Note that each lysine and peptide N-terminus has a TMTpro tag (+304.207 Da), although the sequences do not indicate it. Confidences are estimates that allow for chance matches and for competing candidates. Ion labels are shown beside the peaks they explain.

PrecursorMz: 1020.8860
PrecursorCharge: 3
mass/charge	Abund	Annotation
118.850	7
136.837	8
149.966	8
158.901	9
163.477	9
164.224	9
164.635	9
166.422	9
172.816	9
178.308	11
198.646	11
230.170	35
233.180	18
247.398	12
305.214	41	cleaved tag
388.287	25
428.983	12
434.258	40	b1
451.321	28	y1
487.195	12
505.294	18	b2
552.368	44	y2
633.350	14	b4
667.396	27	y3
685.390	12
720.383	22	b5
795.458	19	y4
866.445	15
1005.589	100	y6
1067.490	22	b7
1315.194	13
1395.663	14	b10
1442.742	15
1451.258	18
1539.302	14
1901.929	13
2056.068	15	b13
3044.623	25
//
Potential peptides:
1. EAGASEW[Dioxidation]QTVNNKPIQDTK, 85%
Modified residues: dioxidation on W7
Intensity explained: 54%
Bonds covered: 11 of 18
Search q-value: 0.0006
Protein: Myomesin-3 (Myom3, A2ABU4)
Location: 641-659
Organism: Mus musculus
Observed mass: 3059.636 Da
Residues whose order the peaks leave open: G3-A4, E6-W7, Q8-V10, N11-K13, P14-I15

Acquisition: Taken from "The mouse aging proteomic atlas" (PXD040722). This sample is of Mus musculus origin. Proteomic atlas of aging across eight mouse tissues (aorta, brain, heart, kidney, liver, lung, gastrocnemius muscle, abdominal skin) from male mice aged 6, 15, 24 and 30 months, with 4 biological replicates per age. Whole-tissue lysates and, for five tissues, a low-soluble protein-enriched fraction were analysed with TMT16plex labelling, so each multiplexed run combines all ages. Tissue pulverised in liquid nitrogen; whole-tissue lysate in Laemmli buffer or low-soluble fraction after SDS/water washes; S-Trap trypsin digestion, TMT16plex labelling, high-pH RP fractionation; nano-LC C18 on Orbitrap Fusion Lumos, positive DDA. Recorded for this sample: strain: C57BL/6J; genotype: wild type; mixed in run: ages 6, 15, 24 and 30 months. enzyme=trypsin. Measurements were performed with Orbitrap Fusion Lumos as the instrument.